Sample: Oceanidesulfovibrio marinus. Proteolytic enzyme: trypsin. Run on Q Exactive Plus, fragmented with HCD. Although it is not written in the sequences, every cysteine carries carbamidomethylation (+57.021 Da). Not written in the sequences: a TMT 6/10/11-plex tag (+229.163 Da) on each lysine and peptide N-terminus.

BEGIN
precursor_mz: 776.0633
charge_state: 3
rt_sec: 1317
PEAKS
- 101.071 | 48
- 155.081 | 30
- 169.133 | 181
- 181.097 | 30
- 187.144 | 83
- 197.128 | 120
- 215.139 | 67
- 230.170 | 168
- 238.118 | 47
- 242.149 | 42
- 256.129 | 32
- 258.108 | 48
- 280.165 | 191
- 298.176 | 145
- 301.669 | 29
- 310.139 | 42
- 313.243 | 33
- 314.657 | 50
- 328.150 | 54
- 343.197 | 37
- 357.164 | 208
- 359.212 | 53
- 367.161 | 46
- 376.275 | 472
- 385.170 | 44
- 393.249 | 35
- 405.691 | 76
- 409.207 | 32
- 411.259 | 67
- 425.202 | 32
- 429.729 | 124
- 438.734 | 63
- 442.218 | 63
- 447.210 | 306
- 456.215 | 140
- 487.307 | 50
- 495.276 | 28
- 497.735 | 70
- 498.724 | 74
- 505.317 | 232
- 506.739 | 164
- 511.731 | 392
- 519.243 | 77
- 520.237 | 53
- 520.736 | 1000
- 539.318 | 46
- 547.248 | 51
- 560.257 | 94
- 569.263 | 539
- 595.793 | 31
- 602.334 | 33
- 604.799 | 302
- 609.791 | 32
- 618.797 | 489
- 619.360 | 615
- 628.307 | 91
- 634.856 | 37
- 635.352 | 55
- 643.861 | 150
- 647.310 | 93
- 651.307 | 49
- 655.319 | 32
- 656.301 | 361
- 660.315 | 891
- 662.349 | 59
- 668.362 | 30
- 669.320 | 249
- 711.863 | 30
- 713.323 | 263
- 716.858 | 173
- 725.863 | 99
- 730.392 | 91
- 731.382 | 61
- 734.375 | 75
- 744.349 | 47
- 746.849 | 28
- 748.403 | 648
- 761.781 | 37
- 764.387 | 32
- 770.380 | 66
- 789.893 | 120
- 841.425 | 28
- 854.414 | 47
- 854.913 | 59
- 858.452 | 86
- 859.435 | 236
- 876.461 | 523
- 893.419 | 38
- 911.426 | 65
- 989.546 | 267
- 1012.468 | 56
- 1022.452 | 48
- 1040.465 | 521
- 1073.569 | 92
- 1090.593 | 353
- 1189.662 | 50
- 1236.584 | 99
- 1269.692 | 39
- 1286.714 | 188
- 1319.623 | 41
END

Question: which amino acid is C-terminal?
K (lysine).

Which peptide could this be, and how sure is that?
1. ECHGPTEPVTLQENEK	almost certain, 99%

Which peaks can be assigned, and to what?
immonium Q (101.071) | int. GP (155.081) | int. PV-CO (169.133) | int. TL-CO (187.144) | int. PV (197.128) | int. TL (215.139) | tag ion (230.170) | int. GPT-H2O (238.118) | int. LQ (242.149) | int. GPT (256.129) | int. QE (258.108) | int. PVT-H2O (280.165) | int. PVT (298.176) | y3-NH3++ (301.669) | int. PTE-H2O (310.139) | int. PTE (328.150) | int. TLQ (343.197) | b4++ (357.164) | b1 (359.212) | y1 (376.275) | int. GPTE (385.170) | b5++ (405.691) | int. PVTL (411.259) | int. PTEP (425.202) | y5-H2O++ (429.729) | y5++ (438.734) | b6-H2O++ (447.210) | b6++ (456.215) | y2-H2O (487.307) | y6++ (495.276) | y2 (505.317) | b7-H2O++ (511.731) | b2 (519.243) | b7++ (520.736) | int. PVTLQ (539.318) | b8-H2O++ (560.257) | b8++ (569.263) | y3-NH3 (602.334) | b9-H2O++ (609.791) | b9++ (618.797) | y3 (619.360) | a3 (628.307) | y9-H2O++ (634.856) | y9-NH3++ (635.352) | y9++ (643.861) | b3 (656.301) | b10-H2O++ (660.315) | int. PVTLQE (668.362) | b10++ (669.320) | b4 (713.323) | b11-H2O++ (716.858) | b11++ (725.863) | y4-H2O (730.392) | y4-NH3 (731.382) | y4 (748.403) | prec-NH3+++ (770.380) | b12++ (789.893) | b13++ (854.414) | b13++ isotope (854.913) | y5-H2O (858.452) | y5-NH3 (859.435) | y5 (876.461) | b6-H2O (893.419) | b6 (911.426) | y6 (989.546) | a7 (1012.468) | b7-H2O (1022.452) | b7 (1040.465) | y7-NH3 (1073.569) | y7 (1090.593) | y8 (1189.662) | b9 (1236.584) | y9-NH3 (1269.692) | y9 (1286.714) | b10-H2O (1319.623)

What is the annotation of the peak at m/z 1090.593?
mz=1090.593; ion=y7; description=the last 7 residues (TLQENEK), charge 1+

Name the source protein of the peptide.
Sigma-54-dependent Fis family transcriptional regulator (E8L03_15905, A0ABX6NIA7), residues 399 to 414 (other genes whose proteins hold it: 1).

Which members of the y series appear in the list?
y1, y2, y3, y4, y5, y6, y7, y8 and y9.

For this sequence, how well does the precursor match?
Theoretical m/z 776.0632; mass error +0.2 ppm.